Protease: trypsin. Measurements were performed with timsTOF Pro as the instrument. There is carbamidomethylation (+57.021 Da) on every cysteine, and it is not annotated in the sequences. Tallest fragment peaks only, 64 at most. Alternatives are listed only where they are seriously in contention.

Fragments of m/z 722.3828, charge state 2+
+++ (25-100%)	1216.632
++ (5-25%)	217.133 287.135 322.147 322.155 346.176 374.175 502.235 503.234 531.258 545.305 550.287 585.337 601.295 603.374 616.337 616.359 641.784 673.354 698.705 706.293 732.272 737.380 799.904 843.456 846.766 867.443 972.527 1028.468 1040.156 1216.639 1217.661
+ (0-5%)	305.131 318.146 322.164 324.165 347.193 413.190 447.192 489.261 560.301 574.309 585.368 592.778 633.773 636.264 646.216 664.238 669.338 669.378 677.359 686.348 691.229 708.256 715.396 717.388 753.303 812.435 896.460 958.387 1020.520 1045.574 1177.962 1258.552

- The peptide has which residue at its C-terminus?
  R = arginine.

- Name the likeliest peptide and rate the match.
  VQPFEQVAAAVER 99%

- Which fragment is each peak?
  1216.632 (y11) | 843.456 (y8) | 972.527 (y9) | 616.337 (y6) | 287.135 (y2-NH3) | 601.295 (b5) | 545.305 (y5) | 560.301 (y10++) | 715.396 (y7)

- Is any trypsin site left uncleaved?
  No site was missed.

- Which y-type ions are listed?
  y5, y6, y7, y8, y9, y10 and y11.

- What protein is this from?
  Coproporphyrinogen-III oxidase (hemN, A0A0H3C9G8), residues 185 to 197.

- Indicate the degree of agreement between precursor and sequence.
  The error is -0.5 ppm, given a calculated m/z of 722.3832.